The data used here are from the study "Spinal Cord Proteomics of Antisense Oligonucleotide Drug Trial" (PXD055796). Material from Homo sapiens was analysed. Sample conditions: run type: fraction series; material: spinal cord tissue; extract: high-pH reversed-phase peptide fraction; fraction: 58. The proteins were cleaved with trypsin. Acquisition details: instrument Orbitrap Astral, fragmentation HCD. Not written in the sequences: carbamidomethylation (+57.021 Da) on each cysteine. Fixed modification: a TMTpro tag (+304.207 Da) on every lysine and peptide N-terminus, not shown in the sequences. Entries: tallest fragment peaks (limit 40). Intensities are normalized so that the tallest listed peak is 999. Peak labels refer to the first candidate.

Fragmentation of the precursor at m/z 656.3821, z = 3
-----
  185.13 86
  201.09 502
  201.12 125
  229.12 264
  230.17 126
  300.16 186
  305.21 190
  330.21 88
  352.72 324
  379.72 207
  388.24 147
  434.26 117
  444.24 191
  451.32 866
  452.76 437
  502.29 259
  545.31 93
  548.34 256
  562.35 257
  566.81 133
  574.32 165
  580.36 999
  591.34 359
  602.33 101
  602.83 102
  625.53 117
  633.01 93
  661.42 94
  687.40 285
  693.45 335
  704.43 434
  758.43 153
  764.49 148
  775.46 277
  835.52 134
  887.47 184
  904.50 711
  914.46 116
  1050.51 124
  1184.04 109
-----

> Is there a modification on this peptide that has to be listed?
Yes: citrullination on R2.

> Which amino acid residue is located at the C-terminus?
Lysine, i.e. K.

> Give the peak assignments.
185.13  int LA
201.09  int AE
201.12  int EV-CO
229.12  int EV
300.16  int AEV
305.21  whole tag
352.72  b3²⁺
379.72  b4-NH3²⁺
388.24  b4²⁺
434.26  b1
444.24  b5-NH3²⁺
451.32  y1
452.76  b5²⁺
502.29  b6²⁺
562.35  y2-H2O
566.81  b7²⁺
574.32  b2-NH3
580.36  y2
591.34  b2
602.33  b8²⁺
602.83  b8²⁺ iso1
687.40  b3-NH3
693.45  y3
704.43  b3
758.43  b4-NH3
764.49  y4
775.46  b4
835.52  y5
887.47  b5-NH3
904.50  b5

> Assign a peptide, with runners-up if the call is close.
ER[Deamidated]LAEVEAALEK
Certainty: good
Other possibilities: n/a

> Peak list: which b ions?
b1, b2, b3, b4, b5, b6, b7 and b8.

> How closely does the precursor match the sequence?
Taking 656.3817 as the calculated m/z, the error equals +0.6 ppm.

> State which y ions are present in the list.
y1, y2, y3, y4 and y5.

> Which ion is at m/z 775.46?
m/z 775.46 is identified as b4, representing the first 4 residues (ERLA), charge 1+.